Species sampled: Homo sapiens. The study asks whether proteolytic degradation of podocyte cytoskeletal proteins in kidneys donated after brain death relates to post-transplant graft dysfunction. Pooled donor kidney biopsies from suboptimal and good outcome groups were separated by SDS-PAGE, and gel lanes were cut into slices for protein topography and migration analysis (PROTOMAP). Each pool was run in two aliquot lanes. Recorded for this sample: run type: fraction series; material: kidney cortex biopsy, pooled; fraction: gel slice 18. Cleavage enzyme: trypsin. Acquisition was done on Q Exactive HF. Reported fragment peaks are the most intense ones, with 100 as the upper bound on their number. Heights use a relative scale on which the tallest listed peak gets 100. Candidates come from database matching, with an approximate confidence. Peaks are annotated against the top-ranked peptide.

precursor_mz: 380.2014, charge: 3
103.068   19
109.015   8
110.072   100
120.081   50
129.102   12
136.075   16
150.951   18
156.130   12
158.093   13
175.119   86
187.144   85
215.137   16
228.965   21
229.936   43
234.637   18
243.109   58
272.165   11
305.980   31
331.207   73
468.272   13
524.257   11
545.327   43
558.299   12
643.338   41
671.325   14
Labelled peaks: immonium H at 110.07 | y1 at 175.12 | y3 at 331.21 | immonium F at 120.08 | y4^2 at 234.64 | immonium Y at 136.08 | b5 at 671.33 | y4 at 468.27 | y1-NH3 at 158.09 | b4 at 524.26
Suggested sequence: YRGFFHGVR
Match confidence: 99%
Share of listed intensity explained: 48%
Bonds covered: 4 of 8
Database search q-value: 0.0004
Protein match: Tricarboxylate transport protein, mitochondrial (SLC25A1, P53007)
Location: 161-169
Species: Homo sapiens
Residues the ladder does not order: Y1-F4, G7-V8